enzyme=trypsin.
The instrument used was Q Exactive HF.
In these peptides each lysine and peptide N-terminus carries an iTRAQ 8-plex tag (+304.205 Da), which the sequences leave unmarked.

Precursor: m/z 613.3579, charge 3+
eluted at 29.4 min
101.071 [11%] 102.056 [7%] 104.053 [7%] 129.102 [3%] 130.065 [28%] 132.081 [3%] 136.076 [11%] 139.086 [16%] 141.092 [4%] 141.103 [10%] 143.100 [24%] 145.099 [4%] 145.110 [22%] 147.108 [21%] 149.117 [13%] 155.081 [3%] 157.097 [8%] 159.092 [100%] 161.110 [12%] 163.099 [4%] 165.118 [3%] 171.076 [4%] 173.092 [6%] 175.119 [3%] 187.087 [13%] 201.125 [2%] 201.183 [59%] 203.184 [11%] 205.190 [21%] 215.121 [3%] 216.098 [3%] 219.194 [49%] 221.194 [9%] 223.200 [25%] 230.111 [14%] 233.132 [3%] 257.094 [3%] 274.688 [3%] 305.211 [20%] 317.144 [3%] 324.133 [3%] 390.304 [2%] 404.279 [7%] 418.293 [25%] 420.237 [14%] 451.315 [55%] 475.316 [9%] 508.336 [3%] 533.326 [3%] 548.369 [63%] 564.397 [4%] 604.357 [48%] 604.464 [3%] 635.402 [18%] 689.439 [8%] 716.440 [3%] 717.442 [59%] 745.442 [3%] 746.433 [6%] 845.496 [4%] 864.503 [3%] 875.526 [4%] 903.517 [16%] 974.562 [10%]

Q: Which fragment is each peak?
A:
y1	451.315
y2	548.369
y2++	274.688
y3	635.402
y5	864.503
b1	418.293
b2	475.316
b3	604.357
b4	717.442
b5	903.517
b6	974.562
y4-H2O	745.442
y4-NH3	746.433
a1	390.304
a5	875.526
internal-AT-H2O	155.081
internal-AT	173.092
internal-QS	216.098
internal-TQ	230.111
internal-TQS	317.144
immonium Q	101.071
immonium E	102.056
immonium W	159.092
whole tag	305.211

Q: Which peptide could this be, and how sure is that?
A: {"LGELWATQSPK": "99%"}

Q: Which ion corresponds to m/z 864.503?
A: Peak m/z 864.503 -> y5: the last 5 residues (TQSPK), charge 1+.

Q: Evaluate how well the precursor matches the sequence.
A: Using the theoretical m/z of 613.3592, one obtains an error of -2.2 ppm.

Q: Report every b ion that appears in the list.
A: b1, b2, b3, b4, b5 and b6.